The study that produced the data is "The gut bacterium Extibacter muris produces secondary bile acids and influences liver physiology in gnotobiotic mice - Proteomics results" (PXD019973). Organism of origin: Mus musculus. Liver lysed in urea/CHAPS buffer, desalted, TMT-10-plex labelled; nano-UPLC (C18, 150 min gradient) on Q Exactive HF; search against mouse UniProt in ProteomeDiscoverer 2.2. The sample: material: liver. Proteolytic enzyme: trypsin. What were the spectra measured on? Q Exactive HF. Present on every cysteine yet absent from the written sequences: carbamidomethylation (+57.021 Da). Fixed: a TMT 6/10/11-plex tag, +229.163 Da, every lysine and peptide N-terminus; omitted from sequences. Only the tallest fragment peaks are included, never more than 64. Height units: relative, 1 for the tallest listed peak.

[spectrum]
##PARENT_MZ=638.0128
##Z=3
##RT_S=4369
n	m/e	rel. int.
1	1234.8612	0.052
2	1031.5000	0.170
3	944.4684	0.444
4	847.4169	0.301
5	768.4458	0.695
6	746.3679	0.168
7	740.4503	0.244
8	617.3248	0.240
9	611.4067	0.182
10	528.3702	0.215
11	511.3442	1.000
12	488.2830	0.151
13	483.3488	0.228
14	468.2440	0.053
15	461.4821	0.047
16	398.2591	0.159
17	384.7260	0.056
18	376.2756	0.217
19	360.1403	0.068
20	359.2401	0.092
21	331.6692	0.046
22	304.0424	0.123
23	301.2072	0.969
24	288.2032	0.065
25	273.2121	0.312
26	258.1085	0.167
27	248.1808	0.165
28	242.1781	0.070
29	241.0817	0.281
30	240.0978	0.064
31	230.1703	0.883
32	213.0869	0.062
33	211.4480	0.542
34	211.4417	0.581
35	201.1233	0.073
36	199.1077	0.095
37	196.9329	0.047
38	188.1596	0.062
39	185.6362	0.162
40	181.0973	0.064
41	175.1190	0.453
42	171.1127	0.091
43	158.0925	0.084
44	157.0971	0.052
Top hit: APLQELSPTEEEALR - 0.99
Chemical formula: C80[13C]4H139N20[15N]O29; Calculated monoisotopic mass: 1911.0152 Da; Explained intensity: 71%; Cleavages seen: 13 of 14; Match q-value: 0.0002; Species: Mus musculus; Neutral mass: 1911.017 Da
Labelled peaks:
158.0925	y1-NH3+
171.1127	int(PT-CO)
175.1190	y1+
181.0973	int(PT-H2O)
199.1077	int(PT)
201.1233	int(LS)
230.1703	intact tag
240.0978	int(QE-H2O)
258.1085	int(QE)
273.2121	a1+
288.2032	y2+
301.2072	b1+
359.2401	y3+
360.1403	int(TEE)
398.2591	b2+
468.2440	int(PLQE)
483.3488	a3+
488.2830	y4+
511.3442	b3+
617.3248	y5+
740.4503	a5+
746.3679	y6+
768.4458	b5+
847.4169	y7+
944.4684	y8+
1031.5000	y9+